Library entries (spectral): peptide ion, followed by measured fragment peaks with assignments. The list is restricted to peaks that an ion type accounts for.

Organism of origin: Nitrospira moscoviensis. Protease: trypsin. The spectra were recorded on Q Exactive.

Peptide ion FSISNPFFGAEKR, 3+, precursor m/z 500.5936
951.503, Intensität 13 [y8]
854.455, Intensität 7 [y7]
707.386, Intensität 21 [y6]
560.316, Intensität 14 [y5]
476.256, Intensität 5 [y8²⁺]
303.214, Intensität 8 [y2]
245.129, Intensität 6 [int PF]
235.109, Intensität 8 [b2]
217.134, Intensität 14 [int PF-CO]
217.098, Intensität 4 [b2-H2O]
207.113, Intensität 14 [a2]
202.083, Intensität 5 [int SN]
201.124, Intensität 10 [int SI]
183.115, Intensität 3 [int SI-H2O]
175.119, Intensität 22 [y1]
173.129, Intensität 17 [int SI-CO]
120.081, Intensität 100 [imm F]
Probability: 99%

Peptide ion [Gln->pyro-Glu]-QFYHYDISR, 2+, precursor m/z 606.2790
790.383, Intensität 8 [y6]
653.326, Intensität 29 [y5]
559.231, Intensität 8 [b4]
490.264, Intensität 13 [y4]
395.698, Intensität 12 [y6²⁺]
375.236, Intensität 17 [y3]
301.130, Intensität 6 [int YH]
273.135, Intensität 7 [int YH-CO]
245.125, Intensität 5 [y2-NH3]
201.123, Intensität 5 [int IS]
175.120, Intensität 21 [y1]
173.129, Intensität 5 [int IS-CO]
136.076, Intensität 39 [imm Y]
120.081, Intensität 24 [imm F]
112.088, Intensität 6 [imm R-NH3]
110.072, Intensität 63 [imm H]
101.072, Intensität 8 [imm Q]
86.097, Intensität 100 [imm L/I]
84.045, Intensität 10 [a1]
Probability: 99%